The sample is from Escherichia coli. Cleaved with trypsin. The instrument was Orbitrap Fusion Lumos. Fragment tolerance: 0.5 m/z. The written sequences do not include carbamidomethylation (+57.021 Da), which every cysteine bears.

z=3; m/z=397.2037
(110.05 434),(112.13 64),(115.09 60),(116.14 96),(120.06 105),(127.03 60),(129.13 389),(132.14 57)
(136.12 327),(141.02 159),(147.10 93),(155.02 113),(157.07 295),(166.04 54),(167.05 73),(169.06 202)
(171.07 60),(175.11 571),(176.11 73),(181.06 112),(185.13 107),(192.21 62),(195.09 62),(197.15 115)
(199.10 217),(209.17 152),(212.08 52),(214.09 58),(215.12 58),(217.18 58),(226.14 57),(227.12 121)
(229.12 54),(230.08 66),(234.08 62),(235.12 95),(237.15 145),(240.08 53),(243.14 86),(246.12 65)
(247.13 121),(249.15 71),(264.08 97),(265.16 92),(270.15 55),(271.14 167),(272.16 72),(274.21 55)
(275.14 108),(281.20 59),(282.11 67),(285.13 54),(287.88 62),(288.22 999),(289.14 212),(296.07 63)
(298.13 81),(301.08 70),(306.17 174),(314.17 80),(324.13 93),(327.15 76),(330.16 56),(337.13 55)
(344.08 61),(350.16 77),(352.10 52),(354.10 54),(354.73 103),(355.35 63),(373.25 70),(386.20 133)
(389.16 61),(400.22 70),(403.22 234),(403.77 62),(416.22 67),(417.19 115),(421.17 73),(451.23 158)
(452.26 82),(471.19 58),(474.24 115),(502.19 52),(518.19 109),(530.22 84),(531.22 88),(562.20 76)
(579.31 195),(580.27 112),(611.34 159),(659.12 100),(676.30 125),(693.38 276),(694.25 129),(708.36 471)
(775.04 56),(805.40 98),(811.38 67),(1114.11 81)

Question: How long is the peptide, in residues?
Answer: A total of 11 residues.

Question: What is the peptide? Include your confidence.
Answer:
1) APESPPHADIR [firm, 99%]

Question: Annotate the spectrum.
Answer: y1 +R 175.11, y2 +I 288.22, y3 +D 403.22, y4 +A 474.24, y5 +H 611.34, y5^2 306.17, y6 +P 708.36, y6^2 354.73, y7 +P 805.40, b2 +AP 169.06, b3 +E 298.13, b6 +SPP 579.31, y1-H2O 157.07, y2-NH3 271.14, y3-NH3 386.20, a2 141.02, imm(H) 110.05

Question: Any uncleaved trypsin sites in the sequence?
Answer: No missed cleavages.